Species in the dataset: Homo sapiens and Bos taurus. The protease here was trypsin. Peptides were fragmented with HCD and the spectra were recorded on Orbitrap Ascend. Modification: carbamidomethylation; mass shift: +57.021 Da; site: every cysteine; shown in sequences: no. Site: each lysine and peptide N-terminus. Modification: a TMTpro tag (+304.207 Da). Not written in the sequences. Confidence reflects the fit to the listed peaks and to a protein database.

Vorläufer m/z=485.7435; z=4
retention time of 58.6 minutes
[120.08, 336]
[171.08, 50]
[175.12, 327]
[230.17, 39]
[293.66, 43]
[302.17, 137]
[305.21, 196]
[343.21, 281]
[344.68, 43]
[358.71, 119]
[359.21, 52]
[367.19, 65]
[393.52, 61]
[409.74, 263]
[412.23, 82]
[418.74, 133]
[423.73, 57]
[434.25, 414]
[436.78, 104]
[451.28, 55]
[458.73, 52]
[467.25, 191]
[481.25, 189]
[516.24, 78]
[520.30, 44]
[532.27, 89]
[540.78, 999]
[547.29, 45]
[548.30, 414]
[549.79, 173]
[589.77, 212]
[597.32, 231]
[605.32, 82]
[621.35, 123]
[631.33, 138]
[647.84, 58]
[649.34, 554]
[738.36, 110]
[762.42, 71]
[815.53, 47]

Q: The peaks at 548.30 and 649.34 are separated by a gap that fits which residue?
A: Observed 101.04, residue mass 101.05, matched to threonine (T).

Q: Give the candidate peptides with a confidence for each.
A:
- ENTLFDIHRS(ph)PAR (confident, 99%)

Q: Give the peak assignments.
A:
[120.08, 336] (imm. F)
[171.08, 50] (?)
[175.12, 327] (y1+)
[230.17, 39] (?)
[293.66, 43] (?)
[302.17, 137] (?)
[305.21, 196] (cleaved tag)
[343.21, 281] (y3+)
[344.68, 43] (?)
[358.71, 119] (?)
[359.21, 52] (?)
[367.19, 65] (?)
[393.52, 61] (y9+++)
[409.74, 263] (y7-H3PO4++)
[412.23, 82] (y4-H3PO4+)
[418.74, 133] (?)
[423.73, 57] (?)
[434.25, 414] (b1+)
[436.78, 104] (?)
[451.28, 55] (?)
[458.73, 52] (y7++)
[467.25, 191] (y8-H3PO4++)
[481.25, 189] (?)
[516.24, 78] (y8++)
[520.30, 44] (a2+)
[532.27, 89] (?)
[540.78, 999] (y9-H3PO4++)
[547.29, 45] (?)
[548.30, 414] (b2+)
[549.79, 173] (?)
[589.77, 212] (y9++)
[597.32, 231] (y10-H3PO4++)
[605.32, 82] (?)
[621.35, 123] (a3+)
[631.33, 138] (b3-H2O+)
[647.84, 58] (y11-H3PO4++)
[649.34, 554] (b3+)
[738.36, 110] (?)
[762.42, 71] (b4+)
[815.53, 47] (?)

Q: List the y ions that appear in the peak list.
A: y1, y3, y7, y8 and y9.

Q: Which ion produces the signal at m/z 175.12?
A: The peak at m/z 175.12 is assigned to y1+, which represents the last residue (R), charge 1+.

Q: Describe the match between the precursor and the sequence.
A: Theoretical m/z 485.7482; mass error -9.7 ppm.

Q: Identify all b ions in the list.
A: b1, b2, b3 and b4.